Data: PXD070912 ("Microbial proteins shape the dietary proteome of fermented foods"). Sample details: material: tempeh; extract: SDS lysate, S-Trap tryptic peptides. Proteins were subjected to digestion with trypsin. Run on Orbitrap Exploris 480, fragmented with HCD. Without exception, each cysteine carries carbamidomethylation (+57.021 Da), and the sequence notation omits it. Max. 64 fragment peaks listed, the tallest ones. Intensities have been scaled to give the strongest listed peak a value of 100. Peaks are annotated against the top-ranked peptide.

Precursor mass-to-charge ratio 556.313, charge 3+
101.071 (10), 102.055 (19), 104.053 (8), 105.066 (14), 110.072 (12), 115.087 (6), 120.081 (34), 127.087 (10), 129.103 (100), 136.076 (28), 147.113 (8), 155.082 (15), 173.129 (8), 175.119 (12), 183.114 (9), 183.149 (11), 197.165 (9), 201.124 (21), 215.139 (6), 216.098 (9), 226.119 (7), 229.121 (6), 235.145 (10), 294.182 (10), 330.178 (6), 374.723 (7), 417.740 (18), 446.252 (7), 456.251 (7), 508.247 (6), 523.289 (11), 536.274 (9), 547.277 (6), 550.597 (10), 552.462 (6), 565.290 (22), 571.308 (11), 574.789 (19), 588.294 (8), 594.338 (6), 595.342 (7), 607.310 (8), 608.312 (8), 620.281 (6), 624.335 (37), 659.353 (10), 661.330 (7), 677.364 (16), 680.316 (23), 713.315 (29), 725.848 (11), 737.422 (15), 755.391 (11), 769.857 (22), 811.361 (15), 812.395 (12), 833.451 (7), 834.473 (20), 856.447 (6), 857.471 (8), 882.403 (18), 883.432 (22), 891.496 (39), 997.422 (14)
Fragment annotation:
  129.103 y1-H2O
  891.496 y8
  624.335 y5
  120.081 immonium F
  136.076 immonium Y
  834.473 y7
  417.740 y7^2
  677.364 b6
  737.422 y6
  523.289 y4
  235.145 a2
  101.071 immonium Q
  659.353 b6-H2O
  147.113 y1
  607.310 y5-NH3
  833.451 b8
  446.252 y8^2
  330.178 b6-H2O^2
Peptide call: VYKGQTVGPLTFQTK
How sure: 99%
Runners-up: none close
Modifications: none
Formula: C77H123N19O22
Calculated monoisotopic mass: 1665.9090 Da
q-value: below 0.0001
Order not shown by the fragments: V1-T6, F12-T14